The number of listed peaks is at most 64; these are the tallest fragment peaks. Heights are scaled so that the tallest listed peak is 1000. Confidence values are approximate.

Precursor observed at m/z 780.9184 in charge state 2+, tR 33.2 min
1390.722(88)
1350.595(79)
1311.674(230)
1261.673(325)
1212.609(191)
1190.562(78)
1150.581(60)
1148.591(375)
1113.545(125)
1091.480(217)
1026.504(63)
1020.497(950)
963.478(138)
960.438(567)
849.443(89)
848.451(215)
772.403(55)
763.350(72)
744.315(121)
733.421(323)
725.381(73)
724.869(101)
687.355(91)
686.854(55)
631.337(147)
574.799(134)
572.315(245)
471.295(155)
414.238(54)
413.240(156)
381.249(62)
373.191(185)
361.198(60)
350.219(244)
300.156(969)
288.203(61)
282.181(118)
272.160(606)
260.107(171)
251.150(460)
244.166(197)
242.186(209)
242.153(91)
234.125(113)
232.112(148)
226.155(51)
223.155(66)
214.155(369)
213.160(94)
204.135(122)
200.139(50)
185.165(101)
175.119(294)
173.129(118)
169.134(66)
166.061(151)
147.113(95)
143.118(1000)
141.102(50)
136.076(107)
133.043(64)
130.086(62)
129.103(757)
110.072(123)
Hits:
1) [+57.0215]-IELKGDDGSTTVLR, probability 80%
What each peak is:
mz,ion
143.118,a1
175.119,y1
185.165,int. VL-CO
213.160,int. VL
242.186,int. LK
272.160,a2
288.203,y2
300.156,b2
413.240,b3
414.238,int. LKGD
471.295,y4-NH3
574.799,y11^2
631.337,y12^2
686.854,y13-H2O^2
687.355,y13-NH3^2
733.421,y7
772.403,precursor-NH3^2
848.451,y8
963.478,y9
1020.497,y10
1148.591,y11
1261.673,y12
1390.722,y13

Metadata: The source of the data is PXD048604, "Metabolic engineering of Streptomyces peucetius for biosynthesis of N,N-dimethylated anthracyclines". The biological material was derived from Streptomyces peucetius subsp. caesius. The digesting enzyme was trypsin. MS2 spectra: HCD, acquired on Q Exactive HF.